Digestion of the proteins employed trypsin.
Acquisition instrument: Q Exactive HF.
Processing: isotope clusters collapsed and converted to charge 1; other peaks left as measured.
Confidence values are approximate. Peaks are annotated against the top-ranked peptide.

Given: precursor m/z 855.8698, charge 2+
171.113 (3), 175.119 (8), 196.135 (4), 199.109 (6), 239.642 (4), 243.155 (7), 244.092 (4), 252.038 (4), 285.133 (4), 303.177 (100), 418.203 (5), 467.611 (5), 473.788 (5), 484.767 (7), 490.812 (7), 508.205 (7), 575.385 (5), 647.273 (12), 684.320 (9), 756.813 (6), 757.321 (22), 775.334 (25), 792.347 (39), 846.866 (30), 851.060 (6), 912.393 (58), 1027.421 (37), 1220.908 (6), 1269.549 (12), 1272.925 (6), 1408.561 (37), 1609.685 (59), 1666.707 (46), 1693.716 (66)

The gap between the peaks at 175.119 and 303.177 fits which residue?
That is a gap of 128.058, so it matches glutamine (Q) (residue mass 128.059).

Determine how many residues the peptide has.
A total of 14 residues.

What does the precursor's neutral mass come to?
By the relation M = (m/z − 1.00728) × 2, M is 1709.725 Da.

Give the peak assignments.
y1 +R	175.119
y2 +Q	303.177
y3 +D	418.203
y5 +ND	647.273
y6 +Q	775.334
y7 +H	912.393
y8 +D	1027.421
y10 +EI	1269.549
y12++ +NE	756.813
y13 +P	1609.685
b2 +TP	199.109
b6	684.320
b12	1408.561
y6-H2O	757.321
a2	171.113
prec-H2O++	846.866
internal NE	244.092

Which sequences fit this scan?
TPNEEIDHQNDDQR
Confidence: 99%
Other candidates: none close

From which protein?
Dedicator of cytokinesis protein 7 (Dock7, Q8R1A4), residues 214 to 227.

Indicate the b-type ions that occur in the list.
b2, b6 and b12.

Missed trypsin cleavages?
Zero.

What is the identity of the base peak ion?
The peak at m/z 303.177 belongs to y2, i.e. the last 2 residues (QR), charge 1+.